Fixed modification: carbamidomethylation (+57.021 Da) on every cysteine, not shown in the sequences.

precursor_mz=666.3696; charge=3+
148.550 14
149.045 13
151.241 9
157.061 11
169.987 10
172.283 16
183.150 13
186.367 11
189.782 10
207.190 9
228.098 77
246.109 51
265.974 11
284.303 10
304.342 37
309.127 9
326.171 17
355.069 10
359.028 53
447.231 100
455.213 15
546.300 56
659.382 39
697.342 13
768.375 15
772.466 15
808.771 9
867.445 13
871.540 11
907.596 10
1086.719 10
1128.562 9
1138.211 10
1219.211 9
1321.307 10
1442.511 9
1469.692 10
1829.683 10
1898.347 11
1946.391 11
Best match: SSAIPLDEIEAVILVGGGTR
Reliability: 90%
Other candidates: none in contention
PTMs: none | Elemental formula: C87H149N23O30 | Monoisotopic mass: 1996.0841 Da | Precursor mass error: +1.5 ppm | Intensity explained: 51% | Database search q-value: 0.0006 | Measured neutral mass: 1996.087 Da
Matched peaks: 157.061 b2-H2O+, 228.098 b3-H2O+, 246.109 b3+, 326.171 internal-PLD, 447.231 y5+, 455.213 internal-PLDE, 546.300 y6+, 659.382 y7+, 697.342 internal-PLDEIE, 772.466 y8+, 871.540 y9+

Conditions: Proteolysis was carried out with trypsin. Data acquired on Q Exactive.